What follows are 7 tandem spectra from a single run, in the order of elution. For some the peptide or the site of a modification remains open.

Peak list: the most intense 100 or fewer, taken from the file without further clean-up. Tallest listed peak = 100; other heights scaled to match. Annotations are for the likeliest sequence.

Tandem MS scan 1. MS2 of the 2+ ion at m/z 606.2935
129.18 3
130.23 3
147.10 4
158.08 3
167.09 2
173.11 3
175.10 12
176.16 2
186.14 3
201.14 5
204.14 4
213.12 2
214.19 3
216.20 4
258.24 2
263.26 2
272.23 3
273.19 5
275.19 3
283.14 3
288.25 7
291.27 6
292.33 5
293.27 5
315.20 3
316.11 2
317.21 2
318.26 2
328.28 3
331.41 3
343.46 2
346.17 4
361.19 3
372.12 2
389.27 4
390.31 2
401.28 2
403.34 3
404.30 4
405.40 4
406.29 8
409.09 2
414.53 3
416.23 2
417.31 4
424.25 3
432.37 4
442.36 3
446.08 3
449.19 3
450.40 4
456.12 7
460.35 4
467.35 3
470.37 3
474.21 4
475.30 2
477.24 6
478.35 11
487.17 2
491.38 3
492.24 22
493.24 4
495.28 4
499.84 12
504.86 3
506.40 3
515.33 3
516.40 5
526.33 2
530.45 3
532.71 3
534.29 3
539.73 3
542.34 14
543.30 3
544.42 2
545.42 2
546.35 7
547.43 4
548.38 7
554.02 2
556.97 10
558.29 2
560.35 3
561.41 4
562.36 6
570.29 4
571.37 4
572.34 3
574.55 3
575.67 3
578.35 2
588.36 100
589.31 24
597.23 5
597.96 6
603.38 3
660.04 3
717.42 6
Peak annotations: 175.10 (y1+ +R), 288.25 (y2+ +L), 417.31 (y3+ +E), 546.35 (y4+ +E), 603.38 (y5+ +G), 717.42 (y6+ +N), 499.84 (y8++ +SH[+57.0215]), 556.97 (y9++ +N), 214.19 (b2+ +VN), 495.28 (b4+ +SH[+57.0215]), 283.14 (b3-H2O+), 477.24 (b4-H2O+), 478.35 (b4-NH3+)
Best candidate: VNSH[+57.0215]NGEELR (prob. 75%)

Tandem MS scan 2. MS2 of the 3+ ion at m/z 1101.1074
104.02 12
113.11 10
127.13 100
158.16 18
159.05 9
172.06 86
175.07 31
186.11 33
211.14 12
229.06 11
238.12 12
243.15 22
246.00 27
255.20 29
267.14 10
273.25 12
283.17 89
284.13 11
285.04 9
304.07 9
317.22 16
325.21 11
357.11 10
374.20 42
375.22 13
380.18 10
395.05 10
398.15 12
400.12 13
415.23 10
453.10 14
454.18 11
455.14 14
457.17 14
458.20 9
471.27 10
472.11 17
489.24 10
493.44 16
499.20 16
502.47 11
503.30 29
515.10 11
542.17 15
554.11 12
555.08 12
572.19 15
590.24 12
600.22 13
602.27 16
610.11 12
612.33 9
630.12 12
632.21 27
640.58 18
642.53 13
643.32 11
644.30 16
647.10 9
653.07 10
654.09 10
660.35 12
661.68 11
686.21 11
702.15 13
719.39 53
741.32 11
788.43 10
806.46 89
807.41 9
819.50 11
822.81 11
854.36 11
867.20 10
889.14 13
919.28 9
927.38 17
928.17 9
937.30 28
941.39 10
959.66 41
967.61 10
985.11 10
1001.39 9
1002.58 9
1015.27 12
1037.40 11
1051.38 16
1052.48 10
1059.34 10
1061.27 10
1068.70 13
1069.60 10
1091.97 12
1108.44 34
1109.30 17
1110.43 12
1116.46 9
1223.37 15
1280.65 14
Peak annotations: 175.07 (y1+ +R), 246.00 (y2+ +A), 374.20 (y3+ +Q), 503.30 (y4+ +E), 632.21 (y5+ +E), 719.39 (y6+ +S), 806.46 (y7+ +S), 937.30 (y8+ +M), 1051.38 (y9+ +N), 1108.44 (y10+ +G), 1223.37 (y11+ +N[+0.9840]), 1280.65 (y12+ +G), 186.11 (b2+ +NA), 542.17 (b6-NH3+), 158.16 (a2+ or y1-NH3+), 919.28 (y8-H2O+ or b20++), 104.02 (imm. M), 375.22 (y3+ 13C), 807.41 (y7+ 13C), 1052.48 (y9+ 13C), 1109.30 (y10+ 13C)
Best candidate: NASNDGSEGGMLNGAGTGMDANGN[+0.9840]GNMSSEEQAR (prob. 75%); NASNDGSEGGMLNGAGTGMDANGNGN[+0.9840]MSSEEQAR (prob. 10%)
The peaks do not settle the modification site.

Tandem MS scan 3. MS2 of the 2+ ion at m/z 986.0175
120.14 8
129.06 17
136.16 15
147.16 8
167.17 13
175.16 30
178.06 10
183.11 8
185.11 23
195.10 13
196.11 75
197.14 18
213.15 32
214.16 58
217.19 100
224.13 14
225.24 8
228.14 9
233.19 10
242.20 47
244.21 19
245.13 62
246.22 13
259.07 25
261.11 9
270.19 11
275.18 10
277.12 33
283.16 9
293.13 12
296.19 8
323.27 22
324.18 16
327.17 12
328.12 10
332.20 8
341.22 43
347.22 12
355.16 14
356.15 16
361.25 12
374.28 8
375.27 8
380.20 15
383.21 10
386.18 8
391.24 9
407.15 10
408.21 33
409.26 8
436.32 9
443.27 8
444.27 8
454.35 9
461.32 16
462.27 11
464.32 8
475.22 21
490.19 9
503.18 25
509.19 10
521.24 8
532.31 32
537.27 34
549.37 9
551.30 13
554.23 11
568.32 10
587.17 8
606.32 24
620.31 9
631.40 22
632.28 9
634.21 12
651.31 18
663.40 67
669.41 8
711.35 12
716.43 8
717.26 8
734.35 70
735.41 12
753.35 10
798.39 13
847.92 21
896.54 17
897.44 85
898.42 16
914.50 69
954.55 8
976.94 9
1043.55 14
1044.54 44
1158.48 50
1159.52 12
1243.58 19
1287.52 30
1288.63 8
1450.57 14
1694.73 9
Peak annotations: 147.16 (y1+ +K), 246.22 (y2+ +V), 347.22 (y3+ +T), 461.32 (y4+ +N), 532.31 (y5+ +A), 631.40 (y6+ +V), 914.50 (y9+ +PSV), 1043.55 (y10+ +E), 1243.58 (y12+ +GE[+14.0157]), 242.20 (b2+ +QI), 341.22 (b3+ +V), 454.35 (b4+ +L), 568.32 (b5+ +N), 129.06 (y1-H2O+), 228.14 (y2-H2O+), 443.27 (y4-H2O+), 896.54 (y9-H2O+), 224.13 (b2-H2O+), 323.27 (b3-H2O+), 436.32 (b4-H2O+), 551.30 (b5-NH3+), 711.35 (b6-NH3+), 214.16 (a2+), 976.94 (precursor-H2O++), 632.28 (y6+ 13C)
Best candidate: QIVLNC[+57.0215]GE[+14.0157]EPSVVANTVK (prob. 80%); QIVLNC[+57.0215]GEE[+14.0157]PSVVANTVK (prob. 5%)
The peaks do not settle the modification site.

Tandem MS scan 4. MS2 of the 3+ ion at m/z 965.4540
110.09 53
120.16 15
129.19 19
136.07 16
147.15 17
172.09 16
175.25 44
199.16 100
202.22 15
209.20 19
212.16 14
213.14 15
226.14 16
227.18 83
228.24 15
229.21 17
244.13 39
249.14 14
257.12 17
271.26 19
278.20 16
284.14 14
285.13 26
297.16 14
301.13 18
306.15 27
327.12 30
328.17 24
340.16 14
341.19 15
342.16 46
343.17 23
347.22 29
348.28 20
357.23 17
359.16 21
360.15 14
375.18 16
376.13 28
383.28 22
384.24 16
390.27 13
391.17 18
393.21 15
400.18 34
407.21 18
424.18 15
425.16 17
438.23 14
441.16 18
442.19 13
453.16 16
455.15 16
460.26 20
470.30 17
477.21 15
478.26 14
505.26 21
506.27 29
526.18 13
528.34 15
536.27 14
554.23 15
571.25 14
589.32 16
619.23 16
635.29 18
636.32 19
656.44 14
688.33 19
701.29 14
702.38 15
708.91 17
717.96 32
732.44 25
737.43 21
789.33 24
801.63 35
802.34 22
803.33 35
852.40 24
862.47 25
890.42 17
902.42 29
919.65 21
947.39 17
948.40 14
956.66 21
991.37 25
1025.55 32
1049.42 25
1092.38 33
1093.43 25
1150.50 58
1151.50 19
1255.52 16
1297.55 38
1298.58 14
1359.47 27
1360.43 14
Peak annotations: 175.25 (y1+ +R), 393.21 (y2+ +W[+31.9898]), 506.27 (y3+ +I), 635.29 (y4+ +E), 789.33 (y6+ +GP), 890.42 (y7+ +T), 991.37 (y8+ +T), 1092.38 (y9+ +T), 1255.52 (y10+ +Y), 862.47 (y14++), 919.65 (y15++ +N), 1025.55 (y17++ +PD), 227.18 (b2+ +LL), 342.16 (b3+ +D), 470.30 (b4+ +Q), 375.18 (y2-H2O+), 376.13 (y2-NH3+), 209.20 (b2-H2O+), 199.16 (a2+), 732.44 (y5+ or y12++), 110.09 (imm. H), 120.16 (imm. F), 136.07 (imm. Y), 1093.43 (y9+ 13C)
Best candidate: LLDQFNNPDNPYAHYTTTGPEIW[+31.9898]R (prob. 90%)

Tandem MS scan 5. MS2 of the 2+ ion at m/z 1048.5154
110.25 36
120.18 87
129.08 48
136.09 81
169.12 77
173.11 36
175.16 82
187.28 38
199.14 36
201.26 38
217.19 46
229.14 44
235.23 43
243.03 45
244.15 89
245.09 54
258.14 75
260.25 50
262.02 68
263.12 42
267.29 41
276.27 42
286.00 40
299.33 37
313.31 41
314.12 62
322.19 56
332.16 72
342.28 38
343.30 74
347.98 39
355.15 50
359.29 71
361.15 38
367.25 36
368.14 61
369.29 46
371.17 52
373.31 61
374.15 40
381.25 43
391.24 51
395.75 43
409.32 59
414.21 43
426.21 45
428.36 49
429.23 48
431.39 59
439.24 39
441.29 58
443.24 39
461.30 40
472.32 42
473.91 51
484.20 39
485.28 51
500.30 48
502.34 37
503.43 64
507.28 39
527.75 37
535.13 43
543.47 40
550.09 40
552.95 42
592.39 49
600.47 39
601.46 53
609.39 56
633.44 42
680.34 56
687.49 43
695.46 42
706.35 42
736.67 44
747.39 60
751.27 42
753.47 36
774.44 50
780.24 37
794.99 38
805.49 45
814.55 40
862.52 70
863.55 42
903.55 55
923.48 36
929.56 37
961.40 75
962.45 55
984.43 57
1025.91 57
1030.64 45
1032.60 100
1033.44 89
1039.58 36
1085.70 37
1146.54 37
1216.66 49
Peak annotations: 175.16 (y1+ +R), 262.02 (y2+ +S), 503.43 (y4+ +QL), 747.39 (y6+ +ED), 862.52 (y7+ +D), 961.40 (y8+ +V), 1032.60 (y9+ +A), 1216.66 (y11+ +AI), 409.32 (b3+ +FFN), 751.27 (b6+ +EVN), 267.29 (a2+), 381.25 (a3+), 863.55 (y7+ 13C), 962.45 (y8+ 13C)
Best candidate: FFNEVNQAIAVDEDQLSR at M+1 (prob. 98%)

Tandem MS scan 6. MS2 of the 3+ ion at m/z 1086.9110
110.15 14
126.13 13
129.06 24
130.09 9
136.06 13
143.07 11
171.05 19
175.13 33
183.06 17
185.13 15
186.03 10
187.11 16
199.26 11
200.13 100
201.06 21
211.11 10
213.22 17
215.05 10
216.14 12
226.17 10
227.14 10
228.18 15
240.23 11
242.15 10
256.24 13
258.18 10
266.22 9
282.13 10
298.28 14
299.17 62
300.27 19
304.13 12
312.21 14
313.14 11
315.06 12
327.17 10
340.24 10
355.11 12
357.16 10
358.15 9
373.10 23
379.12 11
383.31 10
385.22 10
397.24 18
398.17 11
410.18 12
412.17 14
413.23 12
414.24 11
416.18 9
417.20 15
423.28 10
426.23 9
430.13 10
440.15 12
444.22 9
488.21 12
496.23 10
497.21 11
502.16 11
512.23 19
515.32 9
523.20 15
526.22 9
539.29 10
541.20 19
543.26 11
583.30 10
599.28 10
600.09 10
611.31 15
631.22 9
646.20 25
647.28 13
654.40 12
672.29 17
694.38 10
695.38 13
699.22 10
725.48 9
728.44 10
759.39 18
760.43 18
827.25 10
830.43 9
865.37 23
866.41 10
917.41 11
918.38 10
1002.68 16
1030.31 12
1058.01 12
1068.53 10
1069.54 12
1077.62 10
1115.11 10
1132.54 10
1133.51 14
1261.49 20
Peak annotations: 175.13 (y1+ +R), 373.10 (y3+ +PT), 502.16 (y4+ +E), 728.44 (y6+ +LL), 865.37 (y7+ +H), 1002.68 (y18++), 1115.11 (y20++ +PQ), 171.05 (b1+ +[+42.0106]-K), 397.24 (b3+ +II), 199.26 (b3++), 512.23 (b4+ +D), 611.31 (b5+ +V), 355.11 (y3-H2O+), 526.22 (y9++ or y14+++), 110.15 (imm. H), 866.41 (y7+ 13C)
Best candidate: [+42.0106]-KIIDVSGC[+57.0215]DPQTTLLEGKPLADHLLEPTR (prob. 70%)

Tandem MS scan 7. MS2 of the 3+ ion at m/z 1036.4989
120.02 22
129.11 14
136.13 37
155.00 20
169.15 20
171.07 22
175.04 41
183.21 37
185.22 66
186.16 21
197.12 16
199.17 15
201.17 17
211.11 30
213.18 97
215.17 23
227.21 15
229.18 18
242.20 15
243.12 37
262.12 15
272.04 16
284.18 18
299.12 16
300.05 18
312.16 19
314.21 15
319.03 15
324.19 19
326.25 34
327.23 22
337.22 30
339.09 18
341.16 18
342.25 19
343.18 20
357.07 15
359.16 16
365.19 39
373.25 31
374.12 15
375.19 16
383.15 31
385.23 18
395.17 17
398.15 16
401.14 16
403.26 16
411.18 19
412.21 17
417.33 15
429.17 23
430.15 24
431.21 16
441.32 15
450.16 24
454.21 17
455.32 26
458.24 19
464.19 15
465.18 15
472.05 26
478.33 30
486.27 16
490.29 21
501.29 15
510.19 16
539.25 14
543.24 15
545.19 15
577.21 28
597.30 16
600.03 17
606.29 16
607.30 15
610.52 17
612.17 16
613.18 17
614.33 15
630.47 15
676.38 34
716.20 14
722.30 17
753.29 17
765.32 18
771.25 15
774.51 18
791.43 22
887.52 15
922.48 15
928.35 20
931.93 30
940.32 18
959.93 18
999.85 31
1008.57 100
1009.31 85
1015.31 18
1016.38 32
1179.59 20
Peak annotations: 175.04 (y1+ +R), 464.19 (y3+ +C[+57.0215]E), 577.21 (y4+ +L), 676.38 (y5+ +V), 791.43 (y6+ +D), 928.35 (y7+ +H), 931.93 (y15++), 959.93 (y16++ +G), 1008.57 (y17++ +P), 213.18 (b2+ +LV), 326.25 (b3+ +I), 455.32 (b4+ +E), 597.30 (b5-H2O+), 185.22 (a2+), 120.02 (imm. F)
Best candidate: LVIEC[+57.0215]TGMADPGPIIQTFFSHDVLC[+57.0215]ER at M+2 (prob. 50%); LVIEC[+57.0215]TGMADPGPIIQ[+0.9840]TFFSHDVLC[+57.0215]ER at M+1 (prob. 45%)
The 1 Da shift has two readings: isotope or deamidation.

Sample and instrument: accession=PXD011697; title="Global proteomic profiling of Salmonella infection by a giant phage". Biological source: Salmonella phage SPN3US. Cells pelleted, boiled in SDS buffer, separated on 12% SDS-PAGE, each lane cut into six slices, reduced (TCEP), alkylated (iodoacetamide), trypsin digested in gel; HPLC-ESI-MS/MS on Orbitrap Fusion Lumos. Sample conditions: material: cells; medium: M9CA medium with glucose. The peptides come from proteins digested with trypsin. Measurements were performed with Orbitrap Fusion Lumos as the instrument. MS2 resolution: low (0.5 m/z tolerance).